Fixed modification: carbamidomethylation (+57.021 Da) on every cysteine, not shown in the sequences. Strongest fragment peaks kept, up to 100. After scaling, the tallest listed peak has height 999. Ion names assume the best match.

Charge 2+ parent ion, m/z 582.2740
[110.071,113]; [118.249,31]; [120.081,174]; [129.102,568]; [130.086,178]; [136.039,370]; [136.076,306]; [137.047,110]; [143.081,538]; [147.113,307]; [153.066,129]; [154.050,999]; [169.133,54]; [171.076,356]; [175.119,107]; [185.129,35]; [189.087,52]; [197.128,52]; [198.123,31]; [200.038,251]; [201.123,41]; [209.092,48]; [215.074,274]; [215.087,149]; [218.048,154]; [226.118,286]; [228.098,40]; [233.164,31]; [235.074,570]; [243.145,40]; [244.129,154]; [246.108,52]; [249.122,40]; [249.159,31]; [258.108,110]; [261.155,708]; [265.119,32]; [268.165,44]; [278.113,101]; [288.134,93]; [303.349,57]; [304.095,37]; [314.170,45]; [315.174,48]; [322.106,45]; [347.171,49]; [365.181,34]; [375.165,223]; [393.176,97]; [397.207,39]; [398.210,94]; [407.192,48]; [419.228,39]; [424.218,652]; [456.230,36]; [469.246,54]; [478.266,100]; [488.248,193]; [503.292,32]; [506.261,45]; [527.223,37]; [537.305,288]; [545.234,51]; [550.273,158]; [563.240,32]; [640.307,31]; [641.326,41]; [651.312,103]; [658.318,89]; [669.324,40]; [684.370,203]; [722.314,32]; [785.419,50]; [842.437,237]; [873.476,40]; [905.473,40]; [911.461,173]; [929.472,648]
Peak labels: y1 at 147.11; y2 at 261.16; y3 at 424.22; y4 at 537.31; y5 at 684.37; y6 at 785.42; y7 at 842.44; y8 at 929.47; b2 at 235.07; b3 at 322.11; y1-H2O at 129.10; y1-NH3 at 130.09; y2-H2O at 243.15; y2-NH3 at 244.13; y3-NH3 at 407.19; y8-H2O at 911.46; y8-H2O^2+ at 456.23; b2-CH4SO at 171.08; b3-CH4SO at 258.11; b3-H2O at 304.10; b7-H2O at 722.31; precursor-CH4SO^2+ at 550.27; int SGT-H2O at 228.10; int SGT at 246.11; int TF at 249.12; int YN at 278.11; int SGTF at 393.18; int GTFL at 419.23; immonium F at 120.08; immonium Y at 136.08
Best candidate: SM(+15.99)SGTFLYNK, probability 99%
Monoisotopic mass: 1162.5329 Da
Matched intensity: 54%
Bonds covered: 8 of 9
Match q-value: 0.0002
Measured neutral mass: 1162.533 Da
Stretches of unproven order: S1-M2

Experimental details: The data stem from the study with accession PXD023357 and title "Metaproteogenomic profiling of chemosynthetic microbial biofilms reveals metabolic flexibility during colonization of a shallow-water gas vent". Sample conditions: organism: microbial mat metagenome (Epsilon- and Gammaproteobacteria); material: filamentous microbial biofilm; setting: shallow-water marine gas vent, about 3 m depth; extract: total protein, Laemmli buffer and urea, in-gel trypsin digest; method: label-free nanoLC-MS/MS, C18, Q Exactive HF, data-dependent acquisition. The protease used was trypsin.